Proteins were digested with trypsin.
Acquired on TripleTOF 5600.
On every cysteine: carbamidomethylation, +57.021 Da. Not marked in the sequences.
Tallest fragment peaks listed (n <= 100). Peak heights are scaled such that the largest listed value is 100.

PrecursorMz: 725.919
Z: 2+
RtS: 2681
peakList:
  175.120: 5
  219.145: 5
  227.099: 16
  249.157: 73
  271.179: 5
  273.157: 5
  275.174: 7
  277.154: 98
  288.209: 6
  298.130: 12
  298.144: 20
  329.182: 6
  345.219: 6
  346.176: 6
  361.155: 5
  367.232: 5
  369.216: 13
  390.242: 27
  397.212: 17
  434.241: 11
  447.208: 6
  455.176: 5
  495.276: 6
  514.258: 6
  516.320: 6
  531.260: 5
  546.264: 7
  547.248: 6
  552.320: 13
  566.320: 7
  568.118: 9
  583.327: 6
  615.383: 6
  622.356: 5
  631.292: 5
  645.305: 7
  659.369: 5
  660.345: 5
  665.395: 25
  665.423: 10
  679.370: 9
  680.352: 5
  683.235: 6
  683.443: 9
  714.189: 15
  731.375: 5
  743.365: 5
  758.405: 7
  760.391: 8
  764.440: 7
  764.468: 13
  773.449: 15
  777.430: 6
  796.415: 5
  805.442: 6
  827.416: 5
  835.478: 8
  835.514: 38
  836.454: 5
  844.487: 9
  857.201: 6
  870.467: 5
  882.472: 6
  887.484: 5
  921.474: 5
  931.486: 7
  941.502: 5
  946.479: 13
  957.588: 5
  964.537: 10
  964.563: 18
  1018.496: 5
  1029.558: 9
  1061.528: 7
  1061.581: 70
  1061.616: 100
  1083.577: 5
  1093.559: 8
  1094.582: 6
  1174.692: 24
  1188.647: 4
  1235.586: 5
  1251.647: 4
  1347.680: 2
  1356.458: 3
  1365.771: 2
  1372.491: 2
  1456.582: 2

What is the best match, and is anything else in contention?
YLLPEAVITYIR (confidence 99%)

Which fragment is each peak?
mz,ion
1061.616,y9
277.154,b2
249.157,a2
835.514,y7
390.242,b3
665.395,y5
1174.692,y10
298.144,int(PEA)
397.212,int(PEAV)
552.320,y4
764.468,y6
434.241,y3-NH3
964.537,y8
288.209,y2
175.120,y1
271.179,y2-NH3

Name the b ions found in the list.
b2 and b3.

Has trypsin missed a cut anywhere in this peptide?
Zero missed sites.

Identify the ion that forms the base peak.
It is y9 at m/z 1061.616: the last 9 residues (PEAVITYIR), charge 1+.